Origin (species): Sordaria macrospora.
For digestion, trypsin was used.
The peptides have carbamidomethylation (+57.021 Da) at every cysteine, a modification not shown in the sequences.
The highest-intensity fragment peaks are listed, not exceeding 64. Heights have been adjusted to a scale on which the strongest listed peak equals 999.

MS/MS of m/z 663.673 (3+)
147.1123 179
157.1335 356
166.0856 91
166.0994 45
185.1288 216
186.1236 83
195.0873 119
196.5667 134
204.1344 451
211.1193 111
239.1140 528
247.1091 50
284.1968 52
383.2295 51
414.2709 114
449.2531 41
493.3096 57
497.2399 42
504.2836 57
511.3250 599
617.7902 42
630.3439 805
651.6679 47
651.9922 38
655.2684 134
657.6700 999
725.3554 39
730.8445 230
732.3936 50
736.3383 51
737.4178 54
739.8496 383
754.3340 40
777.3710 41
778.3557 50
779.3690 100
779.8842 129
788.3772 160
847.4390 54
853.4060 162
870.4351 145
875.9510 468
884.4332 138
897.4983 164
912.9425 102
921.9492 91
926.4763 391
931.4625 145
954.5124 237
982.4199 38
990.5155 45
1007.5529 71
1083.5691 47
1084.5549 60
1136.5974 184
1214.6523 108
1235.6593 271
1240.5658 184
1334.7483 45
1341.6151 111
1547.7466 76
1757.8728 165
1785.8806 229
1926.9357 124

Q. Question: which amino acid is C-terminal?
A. Lysine (K).

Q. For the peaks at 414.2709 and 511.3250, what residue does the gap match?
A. Spacing 97.0541 -> proline (P), residue mass 97.0528.

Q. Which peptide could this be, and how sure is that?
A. HTGTEEVVENRPEPPLGK (prob. 99%)

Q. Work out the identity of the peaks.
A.
y(1) +K 147.1123
y(2) +G 204.1344
y(4) +PL 414.2709
y(5) +P 511.3250
y(7) +PE 737.4178
y(9) +NR 1007.5529
y(9) 2+ 504.2836
y(10) +E 1136.5974
y(11) +V 1235.6593
y(12) +V 1334.7483
y(13) 2+ +E 732.3936
y(15) 2+ +TE 847.4390
y(16) 2+ +G 875.9510
y(17) 2+ +T 926.4763
b(2) +HT 239.1140
b(6) 655.2684
b(7) +V 754.3340
b(8) +V 853.4060
b(13) 2+ 739.8496
b(14) 2+ +P 788.3772
b(16) +PL 1785.8806
b(17) 2+ +G 921.9492
y(2)-H2O 186.1236
b(7)-H2O 736.3383
b(11)-H2O 2+ 617.7902
b(13)-H2O 2+ 730.8445
b(14)-H2O 2+ 779.3690
b(16)-H2O 2+ 884.4332
b(17)-H2O 2+ 912.9425
a(2) 211.1193
a(16) 1757.8728
prec-H2O 3+ 657.6700

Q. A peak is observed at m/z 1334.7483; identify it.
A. m/z 1334.7483 is labelled y(12), which refers to the last 12 residues (VVENRPEPPLGK), charge 1+.

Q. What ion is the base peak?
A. The identity of the m/z 657.6700 peak is prec-H2O 3+: the whole peptide after loss of water.